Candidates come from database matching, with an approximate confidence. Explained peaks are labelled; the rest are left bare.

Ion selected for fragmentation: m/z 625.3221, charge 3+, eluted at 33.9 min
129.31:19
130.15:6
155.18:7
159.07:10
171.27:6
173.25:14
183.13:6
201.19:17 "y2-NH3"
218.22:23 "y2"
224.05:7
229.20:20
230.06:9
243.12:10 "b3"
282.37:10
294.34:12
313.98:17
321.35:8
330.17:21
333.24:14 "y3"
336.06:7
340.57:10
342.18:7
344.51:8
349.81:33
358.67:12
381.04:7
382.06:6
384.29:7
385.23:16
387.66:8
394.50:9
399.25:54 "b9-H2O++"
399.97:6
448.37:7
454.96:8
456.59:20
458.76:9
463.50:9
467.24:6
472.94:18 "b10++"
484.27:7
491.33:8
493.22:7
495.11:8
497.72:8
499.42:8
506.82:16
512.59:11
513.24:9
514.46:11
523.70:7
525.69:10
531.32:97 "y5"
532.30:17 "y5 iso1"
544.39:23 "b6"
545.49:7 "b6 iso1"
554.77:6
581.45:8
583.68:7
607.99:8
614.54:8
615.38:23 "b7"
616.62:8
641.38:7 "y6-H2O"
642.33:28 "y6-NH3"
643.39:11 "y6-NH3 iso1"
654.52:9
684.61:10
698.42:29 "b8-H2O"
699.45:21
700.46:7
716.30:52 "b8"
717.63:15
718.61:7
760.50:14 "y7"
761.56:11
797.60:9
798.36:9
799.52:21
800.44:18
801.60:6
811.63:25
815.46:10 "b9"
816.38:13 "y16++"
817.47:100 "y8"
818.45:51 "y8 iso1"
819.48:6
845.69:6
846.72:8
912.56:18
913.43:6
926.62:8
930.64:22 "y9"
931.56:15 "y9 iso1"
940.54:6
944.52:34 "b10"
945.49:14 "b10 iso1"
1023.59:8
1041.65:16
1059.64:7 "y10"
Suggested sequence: GGKSDVATVELGTQPTDAK
Estimated confidence: confident
Modified residues: none | Elemental formula: C78H132N22O31 | Mass error: +0.8 ppm | Matched intensity: 48% | Bond coverage: 11 of 18 | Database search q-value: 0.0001 | Measured neutral mass: 1872.944 Da

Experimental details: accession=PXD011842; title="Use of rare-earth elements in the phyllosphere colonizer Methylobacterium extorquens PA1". The material is from Methylorubrum extorquens PA1. Experimental condition: strain: PA1; material: bacterial cells. The proteins had been digested by trypsin. For these measurements the instrument was Orbitrap Fusion and fragmentation was done by HCD. Fragments were measured at unit resolution, so match them within 0.5 m/z.